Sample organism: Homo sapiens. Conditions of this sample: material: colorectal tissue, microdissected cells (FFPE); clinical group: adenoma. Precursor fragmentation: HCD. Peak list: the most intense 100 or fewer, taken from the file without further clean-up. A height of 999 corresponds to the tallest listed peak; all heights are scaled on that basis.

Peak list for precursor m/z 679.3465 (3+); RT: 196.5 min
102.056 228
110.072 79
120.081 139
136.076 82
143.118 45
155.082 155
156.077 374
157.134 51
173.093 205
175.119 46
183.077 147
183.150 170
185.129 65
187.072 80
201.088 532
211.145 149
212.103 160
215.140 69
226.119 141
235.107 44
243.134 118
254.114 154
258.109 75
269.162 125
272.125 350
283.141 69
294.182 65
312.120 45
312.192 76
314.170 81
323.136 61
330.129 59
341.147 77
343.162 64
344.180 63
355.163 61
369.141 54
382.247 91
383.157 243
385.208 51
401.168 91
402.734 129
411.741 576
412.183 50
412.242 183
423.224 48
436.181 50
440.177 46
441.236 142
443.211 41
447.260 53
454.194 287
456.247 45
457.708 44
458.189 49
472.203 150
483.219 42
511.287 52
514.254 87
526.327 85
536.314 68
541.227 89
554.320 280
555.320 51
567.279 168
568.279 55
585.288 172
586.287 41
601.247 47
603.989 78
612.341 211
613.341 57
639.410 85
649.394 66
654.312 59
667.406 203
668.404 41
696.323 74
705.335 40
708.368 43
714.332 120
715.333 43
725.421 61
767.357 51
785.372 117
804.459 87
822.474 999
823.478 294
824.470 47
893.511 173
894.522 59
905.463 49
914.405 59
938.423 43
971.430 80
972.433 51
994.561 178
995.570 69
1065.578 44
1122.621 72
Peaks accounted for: 156.077: y1 | 269.162: y2 | 382.247: y3 | 511.287: y4 | 612.341: y5 | 725.421: y6 | 822.474: y7 | 411.741: y7^2+ | 893.511: y8 | 447.260: y8^2+ | 994.561: y9 | 1122.621: y11 | 201.088: b2 | 272.125: b3 | 401.168: b4 | 472.203: b5 | 585.288: b6 | 714.332: b7 | 785.372: b8 | 914.405: b9 | 971.430: b10 | 804.459: y7-H2O | 402.734: y7-H2O^2+ | 183.077: b2-H2O | 254.114: b3-H2O | 383.157: b4-H2O | 454.194: b5-H2O | 567.279: b6-H2O | 696.323: b7-H2O | 767.357: b8-H2O | 102.056: a1 | 173.093: a2 | 157.134: AI-CO internal | 183.150: PL-CO internal | 185.129: AI internal | 187.072: EG internal | 211.145: PL internal | 215.140: LT internal | 243.134: IE internal | 258.109: AEG internal | 294.182: PLT-H2O internal | 312.120: EAE-H2O internal | 312.192: PLT internal | 314.170: EAI internal | 330.129: EAE internal | 343.162: AAEA internal | 344.180: LTE internal | 385.208: AEAI internal | 441.236: PLTE internal | 443.211: EAIE internal | 554.320: PLTEL internal | 667.406: PLTELL internal | 110.072: immonium H | 412.242: y7^2+ isotope | 555.320: PLTEL internal isotope | 568.279: b6-H2O isotope | 586.287: b6 isotope | 613.341: y5 isotope | 668.404: PLTELL internal isotope | 715.333: b7 isotope | 823.478: y7 isotope | 894.522: y8 isotope | 972.433: b10 isotope | 995.570: y9 isotope
Top hit: EAAEAIEAEGATAPLTELLH
Est. probability: 99%
Modifications: none
Matched intensity: 79%
Backbone bonds with an ion: 18 of 19
From protein: Catenin beta-1 (CTNNB1, P35222)
Taxon: Homo sapiens
Precursor neutral mass: 2035.018 Da